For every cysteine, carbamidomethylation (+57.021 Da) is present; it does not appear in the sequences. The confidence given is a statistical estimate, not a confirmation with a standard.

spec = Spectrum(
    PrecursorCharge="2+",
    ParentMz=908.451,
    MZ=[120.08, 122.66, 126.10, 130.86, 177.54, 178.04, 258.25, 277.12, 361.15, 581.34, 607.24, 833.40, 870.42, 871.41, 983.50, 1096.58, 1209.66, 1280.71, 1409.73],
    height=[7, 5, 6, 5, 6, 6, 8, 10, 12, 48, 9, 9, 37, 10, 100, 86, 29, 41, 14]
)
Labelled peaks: y_5 581.34 | y_7 870.42 | y_8 983.50 | y_9 1096.58 | y_10 1209.66 | y_11 1280.71 | y_12 1409.73 | b_6 607.24 | b_8 833.40 | y_15-NH3++ 871.41 | internal FE 277.12 | immonium F 120.08
Sequence: GDSFEALILCEPHSLK [90%]
Modifications: only the fixed ones
Elemental formula: C80H126N20O26S
Monoisotopic mass: 1814.8873 Da
Protein match: Galectin (LOC113507075, A0A7E5WXZ8)
Residues: 92-107
Observed mass: 1814.887 Da
Stretches of unproven order: G1-F4, C10-E11, P12-K16

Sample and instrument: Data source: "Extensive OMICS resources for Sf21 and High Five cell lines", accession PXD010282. Organisms in this study: Spodoptera frugiperda and Trichoplusia ni. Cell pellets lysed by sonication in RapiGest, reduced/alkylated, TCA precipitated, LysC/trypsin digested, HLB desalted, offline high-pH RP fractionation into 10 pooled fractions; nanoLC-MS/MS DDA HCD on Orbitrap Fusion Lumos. Recorded for this sample: strain: High Five; material: cells; extract: tryptic peptides, high pH reversed-phase prefractionated; method: MaxQuant Andromeda peak list, HCD FTMS. Protease: trypsin. Note that fragments of known charge are reported as if singly charged.